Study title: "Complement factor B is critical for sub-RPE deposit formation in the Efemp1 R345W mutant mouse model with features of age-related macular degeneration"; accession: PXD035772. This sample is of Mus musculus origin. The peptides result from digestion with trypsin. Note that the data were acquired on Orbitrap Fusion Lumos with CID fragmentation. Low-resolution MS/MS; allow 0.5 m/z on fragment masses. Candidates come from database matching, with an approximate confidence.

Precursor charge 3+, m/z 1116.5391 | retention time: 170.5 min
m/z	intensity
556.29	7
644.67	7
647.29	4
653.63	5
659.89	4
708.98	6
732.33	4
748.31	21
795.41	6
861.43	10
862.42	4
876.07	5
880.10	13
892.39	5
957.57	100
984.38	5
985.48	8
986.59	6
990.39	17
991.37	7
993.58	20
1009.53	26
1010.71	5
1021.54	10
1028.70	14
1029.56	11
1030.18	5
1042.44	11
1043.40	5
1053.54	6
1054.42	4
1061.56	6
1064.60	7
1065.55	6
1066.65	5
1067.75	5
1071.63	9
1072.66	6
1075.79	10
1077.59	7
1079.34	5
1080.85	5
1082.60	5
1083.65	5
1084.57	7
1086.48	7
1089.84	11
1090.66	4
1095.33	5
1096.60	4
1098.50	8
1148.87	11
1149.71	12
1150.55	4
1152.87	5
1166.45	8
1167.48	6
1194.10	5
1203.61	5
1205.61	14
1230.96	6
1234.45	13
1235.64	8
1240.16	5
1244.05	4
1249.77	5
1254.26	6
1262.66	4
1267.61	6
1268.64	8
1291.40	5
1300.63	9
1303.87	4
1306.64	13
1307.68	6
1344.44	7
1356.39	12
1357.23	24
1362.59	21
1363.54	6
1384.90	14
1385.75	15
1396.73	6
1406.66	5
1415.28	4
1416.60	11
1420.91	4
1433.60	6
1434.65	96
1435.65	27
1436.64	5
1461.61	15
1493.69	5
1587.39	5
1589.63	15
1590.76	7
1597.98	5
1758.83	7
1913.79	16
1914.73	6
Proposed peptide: (+229.16)-NLVSW(+31.99)ESQTQPQVQVQDEEITEDDLR (confidence 0.80) or something unlisted (confidence 0.20)
Fragment assignments: 556.29 b_3, 647.29 y_5, 748.31 y_6, 795.41 y_13 2+, 861.43 b_5 or y_7, 880.10 b_13 2+, 957.57 y_16 2+, 990.39 y_8, 991.37 y_8 iso1, 993.58 b_15 2+, 1021.54 y_17 2+, 1077.59 b_7, 1205.61 b_8, 1234.45 y_10, 1235.64 y_10 iso1, 1300.63 b_20 2+, 1306.64 b_9, 1307.68 b_9 iso1, 1362.59 y_11, 1363.54 y_11 iso1, 1396.73 y_23 2+, 1416.60 b_10-H2O, 1434.65 b_10, 1435.65 b_10 iso1, 1461.61 y_12, 1587.39 b_25 2+, 1589.63 y_13, 1590.76 y_13 iso1, 1758.83 b_13, 1913.79 y_16, 1914.73 y_16 iso1